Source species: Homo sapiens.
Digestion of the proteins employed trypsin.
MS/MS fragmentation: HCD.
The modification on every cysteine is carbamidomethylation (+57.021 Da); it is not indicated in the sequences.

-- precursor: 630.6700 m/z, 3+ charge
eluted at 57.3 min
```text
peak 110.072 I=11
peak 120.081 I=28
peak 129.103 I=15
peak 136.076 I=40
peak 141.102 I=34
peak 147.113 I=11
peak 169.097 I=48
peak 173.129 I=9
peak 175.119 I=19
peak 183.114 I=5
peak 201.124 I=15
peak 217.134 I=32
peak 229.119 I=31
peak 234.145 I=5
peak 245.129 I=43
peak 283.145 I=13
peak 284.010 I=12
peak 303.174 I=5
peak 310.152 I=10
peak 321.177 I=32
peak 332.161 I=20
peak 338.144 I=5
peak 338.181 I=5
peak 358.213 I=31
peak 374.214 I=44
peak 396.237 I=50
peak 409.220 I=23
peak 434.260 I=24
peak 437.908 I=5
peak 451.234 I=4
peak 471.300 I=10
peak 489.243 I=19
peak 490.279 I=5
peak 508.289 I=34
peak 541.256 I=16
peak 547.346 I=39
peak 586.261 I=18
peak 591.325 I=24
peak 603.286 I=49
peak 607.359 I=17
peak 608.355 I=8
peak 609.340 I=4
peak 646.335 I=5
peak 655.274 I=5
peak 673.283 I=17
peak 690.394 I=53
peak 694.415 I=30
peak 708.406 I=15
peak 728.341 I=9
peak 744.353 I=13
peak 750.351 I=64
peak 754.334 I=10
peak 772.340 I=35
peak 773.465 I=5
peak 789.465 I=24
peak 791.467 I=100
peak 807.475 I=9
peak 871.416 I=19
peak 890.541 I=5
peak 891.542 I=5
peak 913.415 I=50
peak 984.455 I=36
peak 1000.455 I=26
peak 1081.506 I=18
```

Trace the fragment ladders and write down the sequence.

The precursor appears at m/z 630.6700 with charge 3+; its neutral mass is 1888.988 Da.

Reading from the C-terminal end, the y series starts at water plus a proton (19.018):
y1 147.113: +128.095 = K
y2 234.145: +87.032 = S
y3 321.177: +87.032 = S
y4 434.260: +113.083 = L/I
y5 547.346: +113.086 = L/I
y6 694.415: +147.069 = F
y7 791.467: +97.052 = P
y8 890.541: +99.074 = V
From the last y ion up to MH+: 999.45 = an unresolved gap

b ladder, read from the N-terminal end, beginning with a proton (1.007):
b ion 673.283: +672.276 = an unresolved gap
b ion 772.340: +99.057 = V
b ion 871.416: +99.076 = V
b ion 1000.455: +129.039 = E

The steps fix [672.276]VVEVPFLLSSK, where a mass stands for residues that they leave open. Read L as L or I.

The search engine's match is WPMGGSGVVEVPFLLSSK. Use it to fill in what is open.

- WPMGGSG: calculated 672.269, observed 672.276
Whole peptide: calculated 1888.976 Da, measured 1888.988.

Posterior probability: 0.90
Peak identities: 791.467 y7; 396.237 y7^2; 547.346 y5; 772.340 b8; 321.177 y3; 358.213 int PFL; 694.415 y6; 120.081 immonium F; 1000.455 b10; 434.260 y4; 871.416 b9; 1081.506 b11-H2O; 673.283 b7; 129.103 y1-H2O; 744.353 a8; 147.113 y1; 754.334 b8-H2O; 471.300 int PFLL; 891.542 y8+i; 890.541 y8; 773.465 y7-H2O; 655.274 b7-H2O; 234.145 y2